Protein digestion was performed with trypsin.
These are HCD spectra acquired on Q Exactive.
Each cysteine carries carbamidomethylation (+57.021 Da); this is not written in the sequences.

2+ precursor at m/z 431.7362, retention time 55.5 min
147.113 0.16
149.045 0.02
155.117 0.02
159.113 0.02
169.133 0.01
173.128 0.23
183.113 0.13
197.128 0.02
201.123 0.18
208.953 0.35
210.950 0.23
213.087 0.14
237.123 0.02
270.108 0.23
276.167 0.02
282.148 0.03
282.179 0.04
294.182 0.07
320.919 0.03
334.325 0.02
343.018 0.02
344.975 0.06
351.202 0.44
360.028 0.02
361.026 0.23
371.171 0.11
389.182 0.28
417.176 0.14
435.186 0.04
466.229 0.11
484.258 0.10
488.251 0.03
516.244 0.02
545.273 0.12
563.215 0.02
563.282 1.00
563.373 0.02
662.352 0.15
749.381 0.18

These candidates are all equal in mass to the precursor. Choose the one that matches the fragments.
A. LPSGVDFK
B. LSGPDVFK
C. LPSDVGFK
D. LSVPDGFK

Best fit: D
Ion matches (b and y): 3 for A, 5 for B, 4 for C and 9 for D.

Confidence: firm
Peak identities:
147.113 y1
294.182 y2
351.202 y3
466.229 y4
563.282 y5
282.148 y5++
662.352 y6
749.381 y7
201.123 b2
545.273 y5-H2O
183.113 b2-H2O
282.179 b3-H2O
173.128 a2
169.133 internal VP-CO
197.128 internal VP
213.087 internal PD
270.108 internal PDG
417.176 internal PDGF